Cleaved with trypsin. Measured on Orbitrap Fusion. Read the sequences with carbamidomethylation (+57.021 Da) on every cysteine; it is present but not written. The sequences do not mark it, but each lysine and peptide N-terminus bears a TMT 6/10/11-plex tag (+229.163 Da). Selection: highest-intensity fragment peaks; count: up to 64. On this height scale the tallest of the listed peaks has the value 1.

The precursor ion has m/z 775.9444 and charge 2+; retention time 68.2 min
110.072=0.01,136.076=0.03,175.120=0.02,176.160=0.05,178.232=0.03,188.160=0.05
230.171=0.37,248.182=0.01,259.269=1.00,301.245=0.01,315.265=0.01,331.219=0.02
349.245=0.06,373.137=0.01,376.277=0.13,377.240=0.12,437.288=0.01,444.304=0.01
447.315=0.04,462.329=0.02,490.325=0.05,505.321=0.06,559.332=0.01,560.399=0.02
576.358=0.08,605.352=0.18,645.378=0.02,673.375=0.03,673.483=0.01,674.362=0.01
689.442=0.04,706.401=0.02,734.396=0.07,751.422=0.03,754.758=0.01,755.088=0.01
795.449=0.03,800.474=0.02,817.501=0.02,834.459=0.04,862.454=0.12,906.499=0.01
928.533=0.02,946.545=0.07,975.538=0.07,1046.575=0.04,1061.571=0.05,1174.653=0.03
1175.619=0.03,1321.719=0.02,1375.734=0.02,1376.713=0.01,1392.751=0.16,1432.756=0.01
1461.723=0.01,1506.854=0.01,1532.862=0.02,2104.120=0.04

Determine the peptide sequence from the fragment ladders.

Precursor m/z 775.9444, charge 2+, neutral mass 1549.874 Da.

The y series is read from the C-terminus and starts from water plus a proton (19.018):
y1 376.277: +357.259 = K(+229.16)
y2 505.321: +129.044 = E
y3 576.358: +71.037 = A
y4 689.442: +113.084 = L/I
y5 817.501: +128.059 = Q
y6 946.545: +129.044 = E
y7 1061.571: +115.026 = D
y8 1174.653: +113.082 = L/I
Beyond the last y ion, up to the whole peptide (MH+): 376.23 = F with the terminal +229.16

The b-ion series, read from the N-terminus, with a start of 1.007 (one proton):
b1 377.240: +376.233 = F with the terminal +229.16
b2 490.325: +113.085 = L/I
b3 605.352: +115.027 = D
b4 734.396: +129.044 = E
b5 862.454: +128.058 = Q
b6 975.538: +113.084 = L/I
b7 1046.575: +71.037 = A
b8 1175.619: +129.044 = E
Final b -> MH+ less water: 357.25 = K(+229.16)

Answer: the peptide is FIDEQLAEK, with calculated mass 1549.876 Da. Note that the steps do not separate L from I.

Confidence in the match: 0.99
Labelled peaks: 376.277 [y1], 505.321 [y2], 576.358 [y3], 689.442 [y4], 817.501 [y5], 946.545 [y6], 1061.571 [y7], 1174.653 [y8], 377.240 [b1], 490.325 [b2], 605.352 [b3], 734.396 [b4], 862.454 [b5], 975.538 [b6], 1046.575 [b7], 1175.619 [b8], 559.332 [y3-NH3], 800.474 [y5-NH3], 928.533 [y6-H2O], 349.245 [a1], 462.329 [a2], 706.401 [a4], 834.459 [a5], 373.137 [int DEQ], 230.171 [cleaved tag]
Likely interfering peptide: TLNDM[Oxidation]RQEYEQLIAK, 3+, precursor 776.09. Ions: 444.304 [b2], 447.315 [y2], 560.399 [y3], 673.375 [b4], 673.483 [y4], 1506.854 [y10]